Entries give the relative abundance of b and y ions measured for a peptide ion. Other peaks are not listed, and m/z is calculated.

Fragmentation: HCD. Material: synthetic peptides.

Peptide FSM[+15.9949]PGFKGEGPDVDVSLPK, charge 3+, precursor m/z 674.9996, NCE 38
147.113	188	y1
235.108	96	b2
244.166	999	y2
357.250	78	y3
382.143	59	b3
444.282	115	y4
485.266	16	y9^2
543.350	99	y5
658.377	87	y6
670.856	51	y13^2
683.311	18	b13^2
757.445	60	y7
821.428	91	y16^2
872.472	37	y8
1026.547	77	y10
1212.611	103	y12
1340.706	16	y13

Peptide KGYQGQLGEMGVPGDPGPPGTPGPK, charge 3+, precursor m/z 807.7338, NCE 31
147.113	28	y1
186.124	6	b2
244.166	65	y2
301.187	19	y3
327.184	34	y7^2
349.187	15	b3
375.711	481	y8^2
398.240	337	y4
404.222	28	y9^2
452.748	509	y10^2
477.246	48	b4
481.241	16	b9^2
499.287	23	y5
510.261	62	y11^2
534.267	54	b5
556.309	41	y6
575.271	24	b11^2
587.299	673	y13^2
624.806	14	b12^2
636.833	13	y14^2
653.362	248	y7
662.326	102	b6
750.414	384	y8
759.356	26	b15^2
775.410	83	b7
807.436	322	y9
832.431	31	b8
904.489	999	y10
933.446	16	b19^2
944.467	17	y20^2
961.474	77	b9
1019.516	40	y11
1076.537	72	y12
1092.514	47	b10
1149.536	145	b11
1173.590	421	y13
1248.604	292	b12
1517.705	45	b15

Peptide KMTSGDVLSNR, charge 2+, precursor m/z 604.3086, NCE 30
175.119	71	y1
260.143	172	b2
289.162	10	y2
361.190	55	b3
376.194	74	y3
448.222	32	b4
489.278	69	y4
588.346	240	y5
620.271	58	b6
703.373	49	y6
719.339	34	b7
760.395	165	y7
832.423	27	b8
847.427	330	y8
948.474	999	y9
1033.498	13	b10
1079.515	587	y10

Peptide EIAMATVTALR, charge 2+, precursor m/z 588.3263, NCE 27
175.119	94	y1
243.134	248	b2
288.203	29	y2
314.171	288	b3
359.240	68	y3
431.744	15	y8^2
445.212	38	b4
460.288	249	y4
467.263	17	y9^2
516.249	27	b5
559.356	227	y5
660.404	723	y6
731.441	965	y7
862.482	491	y8
933.519	999	y9

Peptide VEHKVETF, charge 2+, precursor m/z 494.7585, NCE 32
166.086	773	y1
229.118	373	b2
267.134	470	y2
297.174	10	b5^2
361.695	50	b6^2
366.177	258	b3
380.703	999	y6^2
396.177	18	y3
412.219	262	b7^2
445.224	296	y7^2
494.272	492	b4
593.341	203	b5
623.340	380	y5
722.383	275	b6
760.399	628	y6
823.431	102	b7
889.441	124	y7

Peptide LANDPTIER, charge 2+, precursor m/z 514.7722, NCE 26
175.119	44	y1
185.128	364	b2
299.171	91	b3
304.162	57	y2
308.177	92	y5^2
365.690	21	y6^2
414.198	240	b4
417.246	27	y3
422.712	65	y7^2
458.230	41	y8^2
518.293	55	y4
615.346	999	y5
730.373	214	y6
844.416	726	y7
915.453	288	y8